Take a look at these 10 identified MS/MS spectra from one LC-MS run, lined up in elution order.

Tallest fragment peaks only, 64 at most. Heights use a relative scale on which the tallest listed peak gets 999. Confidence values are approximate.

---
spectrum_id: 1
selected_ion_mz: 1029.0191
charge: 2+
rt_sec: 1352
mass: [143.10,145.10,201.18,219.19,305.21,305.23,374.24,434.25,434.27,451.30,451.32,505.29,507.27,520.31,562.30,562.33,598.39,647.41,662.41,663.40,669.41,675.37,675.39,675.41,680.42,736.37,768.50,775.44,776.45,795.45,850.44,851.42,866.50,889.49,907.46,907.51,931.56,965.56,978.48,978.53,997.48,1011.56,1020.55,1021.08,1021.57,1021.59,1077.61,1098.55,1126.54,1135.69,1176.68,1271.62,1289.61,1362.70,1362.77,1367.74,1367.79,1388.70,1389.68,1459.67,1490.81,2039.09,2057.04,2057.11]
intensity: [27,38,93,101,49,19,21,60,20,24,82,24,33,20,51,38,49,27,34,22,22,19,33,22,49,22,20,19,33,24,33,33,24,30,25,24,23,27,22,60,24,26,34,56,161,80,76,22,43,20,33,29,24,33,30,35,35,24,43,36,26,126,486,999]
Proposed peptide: (itraq8)-SQSENFEYVAFK(itraq8) - very likely, 90%
Calculated monoisotopic mass: 2056.0727 Da
Explained intensity: 10%
Cleavages seen: 8 of 11
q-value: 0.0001
Measured neutral mass: 2056.024 Da
Fragment annotation: 451.32 y1; 520.31 b2; 598.39 y2; 669.41 y3; 736.37 b4; 768.50 y4; 931.56 y5; 997.48 b6; 1020.55 parent-NH3^2+; 1126.54 b7; 1289.61 b8; 1459.67 b10

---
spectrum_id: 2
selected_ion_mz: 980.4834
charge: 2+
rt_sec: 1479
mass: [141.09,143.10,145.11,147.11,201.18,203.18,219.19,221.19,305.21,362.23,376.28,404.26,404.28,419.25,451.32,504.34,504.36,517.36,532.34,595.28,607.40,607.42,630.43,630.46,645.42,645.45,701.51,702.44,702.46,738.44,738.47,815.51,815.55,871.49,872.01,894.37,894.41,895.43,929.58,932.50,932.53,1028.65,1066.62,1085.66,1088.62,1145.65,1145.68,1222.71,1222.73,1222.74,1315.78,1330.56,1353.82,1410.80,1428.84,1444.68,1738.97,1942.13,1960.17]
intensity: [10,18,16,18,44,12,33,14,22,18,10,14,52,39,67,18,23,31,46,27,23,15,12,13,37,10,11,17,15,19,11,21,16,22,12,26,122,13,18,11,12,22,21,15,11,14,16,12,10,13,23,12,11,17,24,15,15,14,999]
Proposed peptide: (itraq8)-VILAYSDPSDEYQR - very likely, 90%
Calculated monoisotopic mass: 1958.9892 Da
Explained intensity: 13%
Cleavages seen: 5 of 13
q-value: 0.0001
Measured neutral mass: 1958.952 Da
Fragment annotation: 376.28 a1; 404.28 b1; 517.36 b2; 595.28 y4; 630.46 b3; 894.41 y7; 1066.62 b7; 1145.65 b8-H2O; 1330.56 y11

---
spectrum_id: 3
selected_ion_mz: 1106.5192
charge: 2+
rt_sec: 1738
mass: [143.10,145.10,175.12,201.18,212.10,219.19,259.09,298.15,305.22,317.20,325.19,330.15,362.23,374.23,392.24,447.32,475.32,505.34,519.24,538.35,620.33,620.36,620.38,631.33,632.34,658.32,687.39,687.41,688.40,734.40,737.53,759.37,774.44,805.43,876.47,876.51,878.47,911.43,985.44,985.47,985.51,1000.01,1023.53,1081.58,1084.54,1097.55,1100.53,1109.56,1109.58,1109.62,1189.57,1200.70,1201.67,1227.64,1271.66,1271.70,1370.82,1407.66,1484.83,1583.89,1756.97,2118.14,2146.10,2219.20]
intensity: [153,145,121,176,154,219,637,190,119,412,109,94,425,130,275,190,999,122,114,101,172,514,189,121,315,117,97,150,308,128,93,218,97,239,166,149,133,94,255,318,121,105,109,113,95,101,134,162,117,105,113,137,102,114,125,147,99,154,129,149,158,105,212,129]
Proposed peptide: (itraq8)-SIDGGAAFGFPETPEDAAR - near certain, 99%
Calculated monoisotopic mass: 2211.0751 Da
Explained intensity: 28%
Cleavages seen: 12 of 18
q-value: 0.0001
Measured neutral mass: 2211.024 Da
Fragment annotation: 175.12 y1; 305.22 cleaved tag; 317.20 y3; 392.24 b1; 505.34 b2; 620.36 b3; 658.32 y6; 734.40 b5; 759.37 y7; 805.43 b6; 876.47 b7; 985.47 y9; 1023.53 b8; 1097.55 parent-H2O^2+; 1189.57 y11; 1227.64 b10; 1407.66 y13

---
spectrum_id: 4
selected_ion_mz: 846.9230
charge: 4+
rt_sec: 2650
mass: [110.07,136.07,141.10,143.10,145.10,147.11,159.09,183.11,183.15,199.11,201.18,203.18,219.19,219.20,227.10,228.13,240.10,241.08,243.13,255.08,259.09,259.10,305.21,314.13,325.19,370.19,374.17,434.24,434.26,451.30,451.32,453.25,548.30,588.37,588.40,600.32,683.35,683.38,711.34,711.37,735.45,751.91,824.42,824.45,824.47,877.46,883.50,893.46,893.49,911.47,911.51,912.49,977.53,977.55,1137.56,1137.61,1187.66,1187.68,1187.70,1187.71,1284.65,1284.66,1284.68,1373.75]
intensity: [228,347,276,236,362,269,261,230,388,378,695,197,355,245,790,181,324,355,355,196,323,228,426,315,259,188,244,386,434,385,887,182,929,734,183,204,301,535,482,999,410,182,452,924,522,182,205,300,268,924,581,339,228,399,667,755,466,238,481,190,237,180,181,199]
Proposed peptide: (itraq8)-ENYISPEFLEEQVEADPINQFHK(itraq8) - near certain, 99%
Calculated monoisotopic mass: 3383.7135 Da
Explained intensity: 41%
Cleavages seen: 14 of 22
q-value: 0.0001
Protein: NAD(P)H-hydrate epimerase (Ahy_A08g038486, A0A445BTK6)
Residues: 336-358
Measured neutral mass: 3383.663 Da
Fragment annotation: 110.07 immonium H; 325.19 int(PIN); 374.17 int(PEF); 434.26 b1; 451.32 y1; 453.25 int(PINQ); 548.30 b2; 588.37 y2; 683.38 a3; 711.37 b3; 735.45 y3; 751.91 y10^2+; 824.45 b4; 893.46 b5-H2O; 911.47 b5; 977.55 y5; 1137.56 b7; 1187.68 y7; 1284.65 b8; 1284.68 y8-H2O; 1373.75 y9

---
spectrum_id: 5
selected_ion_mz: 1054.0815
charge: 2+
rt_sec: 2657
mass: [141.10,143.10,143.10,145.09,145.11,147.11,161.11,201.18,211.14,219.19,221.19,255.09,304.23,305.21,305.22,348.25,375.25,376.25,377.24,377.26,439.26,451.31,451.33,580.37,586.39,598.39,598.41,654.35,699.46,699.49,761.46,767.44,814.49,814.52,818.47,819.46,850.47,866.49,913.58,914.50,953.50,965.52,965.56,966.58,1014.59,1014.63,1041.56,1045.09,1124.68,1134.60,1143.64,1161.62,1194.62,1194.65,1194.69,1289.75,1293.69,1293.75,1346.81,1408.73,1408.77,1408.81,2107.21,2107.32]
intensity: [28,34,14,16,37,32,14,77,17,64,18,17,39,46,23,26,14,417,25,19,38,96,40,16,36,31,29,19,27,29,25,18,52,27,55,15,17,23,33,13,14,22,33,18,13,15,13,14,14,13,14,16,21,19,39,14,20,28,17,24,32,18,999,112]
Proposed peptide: (itraq8)-APLIDVTQFGYFK(itraq8) - near certain, 99%
Calculated monoisotopic mass: 2106.1975 Da
Explained intensity: 63%
Cleavages seen: 11 of 12
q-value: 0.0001
Protein: Large ribosomal subunit protein uL15/eL18 domain-containing protein (Ahy_A01g002181, A0A445EQG0)
Residues: 131-143
Measured neutral mass: 2106.148 Da
Fragment annotation: 348.25 a1; 376.25 b1; 439.26 int(PLID); 451.31 y1; 580.37 y2-H2O; 586.39 b3; 598.39 y2; 699.46 b4; 761.46 y3; 814.49 b5; 818.47 y4; 866.49 y12^2+; 965.56 y5; 1014.63 b7; 1045.09 parent-H2O^2+; 1124.68 b8-H2O; 1194.65 y7; 1289.75 b9; 1408.73 y9; 2107.21 parent

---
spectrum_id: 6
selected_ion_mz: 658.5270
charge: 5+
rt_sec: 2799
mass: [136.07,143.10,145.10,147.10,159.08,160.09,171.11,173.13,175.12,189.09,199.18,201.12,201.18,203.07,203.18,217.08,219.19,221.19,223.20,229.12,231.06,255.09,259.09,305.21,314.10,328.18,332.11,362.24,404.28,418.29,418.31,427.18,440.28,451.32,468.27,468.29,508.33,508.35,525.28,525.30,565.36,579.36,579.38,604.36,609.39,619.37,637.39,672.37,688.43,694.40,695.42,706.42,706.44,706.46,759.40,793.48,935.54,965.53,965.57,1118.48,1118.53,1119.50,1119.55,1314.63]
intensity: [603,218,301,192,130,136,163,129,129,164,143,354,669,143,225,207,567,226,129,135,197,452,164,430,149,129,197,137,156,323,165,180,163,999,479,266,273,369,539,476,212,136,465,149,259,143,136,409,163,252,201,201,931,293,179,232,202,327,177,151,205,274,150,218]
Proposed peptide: (itraq8)-YGFSEDDITVLIDTDDSYTQPTGK(itraq8) - very likely, 90%
Calculated monoisotopic mass: 3287.6183 Da
Explained intensity: 30%
Cleavages seen: 10 of 23
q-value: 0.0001
Measured neutral mass: 3287.599 Da
Fragment annotation: 314.10 int(SED-H2O); 332.11 int(SED); 440.28 a1; 451.32 y1; 468.27 b1; 508.33 y2; 525.30 b2; 609.39 y3; 672.37 b3; 688.43 y4-H2O; 706.44 y4; 759.40 b4; 935.54 y6; 1118.48 b7; 1314.63 b9-H2O

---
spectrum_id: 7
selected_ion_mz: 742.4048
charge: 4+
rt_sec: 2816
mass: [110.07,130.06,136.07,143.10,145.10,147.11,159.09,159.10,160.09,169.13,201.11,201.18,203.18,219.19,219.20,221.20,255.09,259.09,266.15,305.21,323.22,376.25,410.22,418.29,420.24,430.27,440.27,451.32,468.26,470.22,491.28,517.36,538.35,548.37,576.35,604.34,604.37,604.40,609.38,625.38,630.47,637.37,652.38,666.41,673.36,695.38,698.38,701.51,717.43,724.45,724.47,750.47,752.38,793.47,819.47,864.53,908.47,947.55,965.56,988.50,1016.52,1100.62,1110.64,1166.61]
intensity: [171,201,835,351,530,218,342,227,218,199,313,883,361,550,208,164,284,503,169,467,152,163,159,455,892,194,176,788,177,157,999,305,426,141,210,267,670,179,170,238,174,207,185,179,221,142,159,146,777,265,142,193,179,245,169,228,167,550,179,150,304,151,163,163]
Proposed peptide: (itraq8)-DAILFTYPPAGSFTSTGLVVSSK(itraq8) - very likely, 90%
Calculated monoisotopic mass: 2965.6262 Da
Explained intensity: 34%
Cleavages seen: 9 of 22
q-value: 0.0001
Protein: Signal peptidase complex subunit 2 (Ahy_B07g087867, A0A444YD49)
Residues: 93-115
Measured neutral mass: 2965.590 Da
Fragment annotation: 266.15 int(PPA); 305.21 cleaved tag; 420.24 b1; 451.32 y1; 491.28 b2; 538.35 y2; 576.35 a3; 604.37 b3; 625.38 y3; 717.43 b4; 724.45 y4; 947.55 b6-H2O; 965.56 b6

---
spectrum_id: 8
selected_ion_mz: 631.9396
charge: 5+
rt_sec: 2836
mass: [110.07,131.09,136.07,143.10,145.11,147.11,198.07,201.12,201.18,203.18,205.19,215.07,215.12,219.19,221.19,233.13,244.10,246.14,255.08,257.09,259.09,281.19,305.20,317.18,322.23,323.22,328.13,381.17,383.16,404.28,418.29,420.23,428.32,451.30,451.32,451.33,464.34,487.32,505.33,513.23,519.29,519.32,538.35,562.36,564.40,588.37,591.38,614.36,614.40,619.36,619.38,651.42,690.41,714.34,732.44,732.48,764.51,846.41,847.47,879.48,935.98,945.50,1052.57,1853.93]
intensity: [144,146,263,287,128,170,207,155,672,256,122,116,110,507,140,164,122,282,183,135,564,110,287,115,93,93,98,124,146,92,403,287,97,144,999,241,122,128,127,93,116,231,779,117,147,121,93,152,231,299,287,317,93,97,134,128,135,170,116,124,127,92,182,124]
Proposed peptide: (itraq8)-LSGGINQQGIDHYNSLFNELLSK(itraq8) - very likely, 90%
Calculated monoisotopic mass: 3154.6872 Da
Explained intensity: 31%
Cleavages seen: 9 of 22
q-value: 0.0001
Measured neutral mass: 3154.662 Da
Fragment annotation: 136.07 immonium Y; 418.29 b1; 451.32 y1; 487.32 b2-H2O; 505.33 b2; 538.35 y2; 562.36 b3; 591.38 a4; 619.38 b4; 651.42 y3; 732.44 b5; 764.51 y4; 935.98 b15-H2O^2+; 1052.57 parent^3+

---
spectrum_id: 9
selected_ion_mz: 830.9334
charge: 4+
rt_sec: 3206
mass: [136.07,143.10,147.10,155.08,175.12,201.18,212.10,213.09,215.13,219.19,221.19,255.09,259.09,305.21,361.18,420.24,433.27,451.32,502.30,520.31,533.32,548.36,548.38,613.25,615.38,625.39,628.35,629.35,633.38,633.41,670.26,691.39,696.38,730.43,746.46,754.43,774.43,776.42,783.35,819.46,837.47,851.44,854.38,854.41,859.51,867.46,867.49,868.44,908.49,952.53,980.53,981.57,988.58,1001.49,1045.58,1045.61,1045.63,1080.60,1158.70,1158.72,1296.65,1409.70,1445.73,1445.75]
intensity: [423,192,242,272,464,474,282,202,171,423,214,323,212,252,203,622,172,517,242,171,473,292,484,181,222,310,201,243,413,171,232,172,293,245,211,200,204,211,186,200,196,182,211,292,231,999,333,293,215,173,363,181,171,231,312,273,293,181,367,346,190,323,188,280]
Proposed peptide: (itraq8)-QSLINAGGIIEQSFLPGGFSVEM(ox)SSK(itraq8) - very likely, 90%
Calculated monoisotopic mass: 3319.7584 Da
Explained intensity: 19%
Cleavages seen: 10 of 25
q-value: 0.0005
Measured neutral mass: 3319.704 Da
Fragment annotation: 433.27 b1; 451.32 y1; 502.30 b2-H2O; 520.31 b2; 615.38 b3-H2O; 625.39 y3; 633.38 b3; 746.46 b4; 837.47 y5-CH4SO; 988.58 b7; 1045.61 b8; 1158.70 b9; 1445.73 y11

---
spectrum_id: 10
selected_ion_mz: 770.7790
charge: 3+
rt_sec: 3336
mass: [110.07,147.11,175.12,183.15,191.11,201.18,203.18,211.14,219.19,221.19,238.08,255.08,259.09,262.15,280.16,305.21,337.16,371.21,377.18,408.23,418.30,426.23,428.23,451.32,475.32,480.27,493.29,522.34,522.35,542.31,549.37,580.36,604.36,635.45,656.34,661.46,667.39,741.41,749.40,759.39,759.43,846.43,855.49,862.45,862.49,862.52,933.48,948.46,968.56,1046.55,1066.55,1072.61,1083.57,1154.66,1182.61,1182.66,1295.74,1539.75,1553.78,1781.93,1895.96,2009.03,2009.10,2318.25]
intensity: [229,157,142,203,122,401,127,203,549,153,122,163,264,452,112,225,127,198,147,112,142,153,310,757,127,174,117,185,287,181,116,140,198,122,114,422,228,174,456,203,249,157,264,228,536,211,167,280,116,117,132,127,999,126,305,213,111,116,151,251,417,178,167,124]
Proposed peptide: (itraq8)-TDLDLPISQLFQIAK(itraq8) - very likely, 90%
Calculated monoisotopic mass: 2309.3456 Da
Explained intensity: 16%
Cleavages seen: 6 of 14
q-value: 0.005
Protein: Methyltransferase type 11 domain-containing protein (Ahy_A09g042600, A0A445BGH0)
Residues: 39-53
Measured neutral mass: 2309.315 Da
Fragment annotation: 451.32 y1; 493.29 a2; 522.35 y2; 635.45 y3; 749.40 b4; 862.49 b5; 1072.61 b7

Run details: The origin of the sample is Arachis hypogaea. Recorded for this sample: run type: fraction series; material: shell; extract: high-pH reversed-phase peptide fraction; itraq channels: mixed treatment conditions. Peptides were produced with trypsin as the protease. The instrument was TripleTOF 5600.